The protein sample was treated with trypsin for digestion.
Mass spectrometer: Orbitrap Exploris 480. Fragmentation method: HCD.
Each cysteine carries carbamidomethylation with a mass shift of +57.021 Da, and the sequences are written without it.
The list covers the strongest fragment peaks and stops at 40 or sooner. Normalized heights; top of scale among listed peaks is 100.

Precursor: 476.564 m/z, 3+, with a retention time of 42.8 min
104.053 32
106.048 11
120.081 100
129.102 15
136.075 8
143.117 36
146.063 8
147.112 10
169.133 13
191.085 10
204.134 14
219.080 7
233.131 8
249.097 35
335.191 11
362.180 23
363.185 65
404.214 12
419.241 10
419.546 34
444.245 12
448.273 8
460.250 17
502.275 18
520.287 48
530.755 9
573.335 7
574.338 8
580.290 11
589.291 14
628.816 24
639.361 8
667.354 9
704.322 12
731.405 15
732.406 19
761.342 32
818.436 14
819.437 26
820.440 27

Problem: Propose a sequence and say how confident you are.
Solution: RVYTFGN(deam)GQAEGK
Conf.: very likely
Not ruled out: none

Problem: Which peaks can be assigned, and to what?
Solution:
120.08: b2-NH3^2
129.10: y1-H2O
136.08: Imm-Y
147.11: y1
204.13: y2
404.21: y4
419.24: b3
502.28: b4-H2O
520.29: b4
589.29: y6
639.36: a5
667.35: b5
704.32: y7
761.34: y8

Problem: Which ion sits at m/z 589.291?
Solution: It is y6 at m/z 589.291: the last 6 residues (GQAEGK), charge 1+.

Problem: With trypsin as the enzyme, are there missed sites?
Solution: Count: 1. Location: after R1.